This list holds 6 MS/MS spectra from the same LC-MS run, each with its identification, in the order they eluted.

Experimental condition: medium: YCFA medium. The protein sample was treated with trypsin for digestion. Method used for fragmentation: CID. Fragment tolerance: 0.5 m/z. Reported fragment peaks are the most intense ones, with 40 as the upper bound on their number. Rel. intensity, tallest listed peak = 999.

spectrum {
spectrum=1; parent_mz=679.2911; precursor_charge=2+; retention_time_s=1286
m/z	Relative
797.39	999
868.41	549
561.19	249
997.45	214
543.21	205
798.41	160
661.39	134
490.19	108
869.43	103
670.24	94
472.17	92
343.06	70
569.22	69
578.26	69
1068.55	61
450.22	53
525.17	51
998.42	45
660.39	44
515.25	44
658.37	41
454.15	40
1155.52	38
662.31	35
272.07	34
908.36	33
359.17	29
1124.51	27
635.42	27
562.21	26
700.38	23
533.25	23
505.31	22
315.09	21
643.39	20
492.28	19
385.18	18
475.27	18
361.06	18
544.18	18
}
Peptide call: SDSAEAPSYSESK (very high)
PTMs: none; Formula: C55H84N14O26; Protein match: DUF4349 domain-containing protein (SAMN02745229_00004, A0A1M5PJQ7); Residues: 27-39; Protein's organism: Butyrivibrio fibrisolvens
Peak identities: y4 at 450.22, y6 at 700.38, y7 at 797.39, y8 at 868.41, y9 at 997.45, y10 at 1068.55, y11 at 1155.52, y11²⁺ at 578.26, b4 at 361.06, b5 at 490.19, b6 at 561.19, b7 at 658.37, b9 at 908.36, b11 at 1124.51, y11-H2O²⁺ at 569.22, b3-H2O at 272.07, b4-H2O at 343.06, b5-H2O at 472.17, b6-H2O at 543.21, a6 at 533.25, precursor-H2O²⁺ at 670.24, b6+i at 562.21, y7+i at 798.41, y8+i at 869.43, y9+i at 998.42

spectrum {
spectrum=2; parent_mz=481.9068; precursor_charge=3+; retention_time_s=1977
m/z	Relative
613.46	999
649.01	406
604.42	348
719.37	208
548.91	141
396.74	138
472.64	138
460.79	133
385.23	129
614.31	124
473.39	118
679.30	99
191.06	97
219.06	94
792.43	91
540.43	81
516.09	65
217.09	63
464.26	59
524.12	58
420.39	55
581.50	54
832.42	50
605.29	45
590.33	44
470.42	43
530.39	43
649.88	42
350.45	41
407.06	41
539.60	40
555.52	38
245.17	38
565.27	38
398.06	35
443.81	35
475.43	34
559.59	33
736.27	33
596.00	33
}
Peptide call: FAEQEM[Oxidation]HGIPIR (very high)
PTMs: oxidation on M6; Formula: C63H98N18O19S; Protein match: Proline--tRNA ligase (proS, A0A1M5ZYE6); Residues: 336-347; Protein's organism: Butyrivibrio fibrisolvens
Peak identities: y3 at 385.23, y5 at 555.52, y7²⁺ at 420.39, y9²⁺ at 548.91, y10²⁺ at 613.46, y11²⁺ at 649.01, b2 at 219.06, b9²⁺ at 530.39, y10-H2O²⁺ at 604.42, a2 at 191.06

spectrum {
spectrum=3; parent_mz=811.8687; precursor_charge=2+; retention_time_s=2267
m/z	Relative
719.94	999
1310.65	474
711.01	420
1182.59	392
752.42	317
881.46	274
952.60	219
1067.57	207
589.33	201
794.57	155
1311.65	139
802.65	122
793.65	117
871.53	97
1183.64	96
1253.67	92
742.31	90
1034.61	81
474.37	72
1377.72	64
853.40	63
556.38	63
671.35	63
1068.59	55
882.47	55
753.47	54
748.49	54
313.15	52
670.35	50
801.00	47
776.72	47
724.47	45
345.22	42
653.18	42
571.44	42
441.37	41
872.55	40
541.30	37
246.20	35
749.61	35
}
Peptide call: AIQGADDAEYDEVAR (very high)
PTMs: none; Formula: C67H103N19O28; Protein match: Uncharacterized membrane protein YesL (SAMN02745229_02819, A0A1M5ZY00); Residues: 254-268; Protein's organism: Butyrivibrio fibrisolvens
Peak identities: y2 at 246.20, y3 at 345.22, y4 at 474.37, y5 at 589.33, y6 at 752.42, y7 at 881.46, y8 at 952.60, y9 at 1067.57, y10 at 1182.59, y11 at 1253.67, y12 at 1310.65, y13²⁺ at 719.94, y14²⁺ at 776.72, b3 at 313.15, b5 at 441.37, b6 at 556.38, b7 at 671.35, b8 at 742.31, b9 at 871.53, b10 at 1034.61, b13 at 1377.72, y5-H2O at 571.44, y13-H2O²⁺ at 711.01, b8-H2O at 724.47, b9-H2O at 853.40, y6+i at 753.47, b9+i at 872.55, y7+i at 882.47, y9+i at 1068.59, y10+i at 1183.64, y12+i at 1311.65

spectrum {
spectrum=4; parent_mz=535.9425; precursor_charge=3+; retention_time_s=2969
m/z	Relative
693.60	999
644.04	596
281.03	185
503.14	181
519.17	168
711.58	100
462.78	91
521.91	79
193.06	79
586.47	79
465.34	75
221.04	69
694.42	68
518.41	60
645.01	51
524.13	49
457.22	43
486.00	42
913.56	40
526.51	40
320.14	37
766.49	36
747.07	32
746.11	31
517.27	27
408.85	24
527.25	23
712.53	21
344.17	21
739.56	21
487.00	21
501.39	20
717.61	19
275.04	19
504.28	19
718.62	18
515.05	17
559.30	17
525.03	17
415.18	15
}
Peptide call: GYVDEIIEPADTRK (very high)
PTMs: none; Formula: C70H112N18O25; Protein match: Acetyl-CoA carboxylase, carboxyltransferase component (SAMN02745229_02303, A0A1M5ZIK5); Residues: 436-449; Protein's organism: Butyrivibrio fibrisolvens
Peak identities: y4 at 519.17, y6²⁺ at 344.17, y7²⁺ at 408.85, y8²⁺ at 465.34, y9²⁺ at 521.91, y10²⁺ at 586.47, y11²⁺ at 644.04, y12²⁺ at 693.60, y12³⁺ at 462.78, b2 at 221.04, b3 at 320.14, a2 at 193.06

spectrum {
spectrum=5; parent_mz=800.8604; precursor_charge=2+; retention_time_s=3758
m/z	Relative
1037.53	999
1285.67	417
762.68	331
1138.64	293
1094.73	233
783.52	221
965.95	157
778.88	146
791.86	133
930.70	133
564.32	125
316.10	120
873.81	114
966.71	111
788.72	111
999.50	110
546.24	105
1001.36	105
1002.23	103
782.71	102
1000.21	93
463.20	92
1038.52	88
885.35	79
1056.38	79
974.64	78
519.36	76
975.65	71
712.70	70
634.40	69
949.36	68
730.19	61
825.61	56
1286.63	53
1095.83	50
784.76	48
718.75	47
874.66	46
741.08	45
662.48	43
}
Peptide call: WEFTPDYESDIAK (high)
PTMs: none; Formula: C74H101N15O25; Protein match: Asparagine--tRNA ligase (asnS, A0A1M6A1A2); Residues: 318-330; Protein's organism: Butyrivibrio fibrisolvens
Peak identities: y6 at 662.48, y7 at 825.61, y9 at 1037.53, y9²⁺ at 519.36, y10 at 1138.64, y11 at 1285.67, b2 at 316.10, b3 at 463.20, b4 at 564.32, y11-H2O²⁺ at 634.40, b4-H2O at 546.24, precursor-H2O²⁺ at 791.86, y9+i at 1038.52, y11+i at 1286.63

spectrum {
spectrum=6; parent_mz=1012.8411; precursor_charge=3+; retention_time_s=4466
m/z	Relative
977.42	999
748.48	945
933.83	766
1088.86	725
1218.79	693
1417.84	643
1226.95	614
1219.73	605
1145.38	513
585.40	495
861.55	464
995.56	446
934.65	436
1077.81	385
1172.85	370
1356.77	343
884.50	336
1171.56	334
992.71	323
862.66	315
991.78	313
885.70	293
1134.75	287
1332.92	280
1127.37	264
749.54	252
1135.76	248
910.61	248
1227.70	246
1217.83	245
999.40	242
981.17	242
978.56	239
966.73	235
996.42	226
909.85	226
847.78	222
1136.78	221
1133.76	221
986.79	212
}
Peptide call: FAHSASLAVAESPGESYNPLFLYGGPGLGK (high)
PTMs: none; Formula: C140H206N34O42; Protein match: Chromosomal replication initiator protein DnaA (dnaA, A0A1M6C5L5); Residues: 139-168; Protein's organism: Butyrivibrio fibrisolvens
Peak identities: y7 at 585.40, y8 at 748.48, y9 at 861.55, y12 at 1218.79, y18²⁺ at 933.83, y19²⁺ at 977.42, b9 at 884.50, b12 at 1171.56, b18²⁺ at 909.85, b21²⁺ at 1088.86, b22²⁺ at 1145.38, b23²⁺ at 1226.95, b23-H2O²⁺ at 1217.83, y13 or y27-NH3²⁺ at 1332.92, y8+i at 749.54, y9+i at 862.66, y12+i at 1219.73